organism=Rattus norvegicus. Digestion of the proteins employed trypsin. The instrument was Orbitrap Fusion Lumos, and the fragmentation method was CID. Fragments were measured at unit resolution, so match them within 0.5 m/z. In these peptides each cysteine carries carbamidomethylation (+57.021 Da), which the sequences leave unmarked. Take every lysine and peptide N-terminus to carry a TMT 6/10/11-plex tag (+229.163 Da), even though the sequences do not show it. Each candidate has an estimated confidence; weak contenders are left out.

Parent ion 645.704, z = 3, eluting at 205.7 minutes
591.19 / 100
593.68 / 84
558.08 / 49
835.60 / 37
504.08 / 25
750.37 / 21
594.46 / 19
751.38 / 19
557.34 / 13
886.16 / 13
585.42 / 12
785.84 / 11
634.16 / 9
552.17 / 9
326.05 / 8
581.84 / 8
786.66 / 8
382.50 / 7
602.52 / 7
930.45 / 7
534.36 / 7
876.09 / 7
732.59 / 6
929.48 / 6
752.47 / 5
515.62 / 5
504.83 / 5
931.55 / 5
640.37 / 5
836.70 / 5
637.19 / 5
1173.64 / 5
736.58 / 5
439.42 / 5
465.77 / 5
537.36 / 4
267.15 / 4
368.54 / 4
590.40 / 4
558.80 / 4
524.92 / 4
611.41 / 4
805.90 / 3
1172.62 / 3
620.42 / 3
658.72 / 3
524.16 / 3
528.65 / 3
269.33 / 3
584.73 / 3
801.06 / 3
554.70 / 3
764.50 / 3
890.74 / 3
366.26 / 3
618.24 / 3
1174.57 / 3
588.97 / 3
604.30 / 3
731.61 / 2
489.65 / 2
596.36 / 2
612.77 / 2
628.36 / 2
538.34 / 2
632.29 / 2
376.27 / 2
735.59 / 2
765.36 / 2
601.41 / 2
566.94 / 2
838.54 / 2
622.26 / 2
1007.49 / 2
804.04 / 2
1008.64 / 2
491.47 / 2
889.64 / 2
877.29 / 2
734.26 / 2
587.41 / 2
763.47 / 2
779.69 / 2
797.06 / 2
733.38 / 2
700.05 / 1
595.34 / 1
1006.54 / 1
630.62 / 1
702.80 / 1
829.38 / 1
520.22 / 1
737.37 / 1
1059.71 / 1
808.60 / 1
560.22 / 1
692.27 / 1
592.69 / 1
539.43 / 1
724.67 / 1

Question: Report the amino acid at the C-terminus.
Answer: Phenylalanine (F).

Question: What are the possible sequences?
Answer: GIHLINEPVIFHAVF - 0.95

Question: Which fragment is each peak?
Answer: 326.05 is b4²⁺, 504.08 is b7²⁺, 537.36 is b3, 552.17 is b8²⁺ or b13-NH3³⁺, 558.08 is b13³⁺, 620.42 is y5, 835.60 is b13²⁺, 929.48 is y8, 1172.62 is y10

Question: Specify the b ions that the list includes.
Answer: b3, b4, b7 and b13.

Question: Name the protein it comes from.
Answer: Alpha-tocopherol transfer protein (Ttpa, P41034), residues 193 to 207.

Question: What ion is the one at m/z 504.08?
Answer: The ion b7²⁺ gives the peak at m/z 504.08; it corresponds to the first 7 residues (GIHLINE), charge 2+.

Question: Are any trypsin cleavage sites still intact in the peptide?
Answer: No missed sites.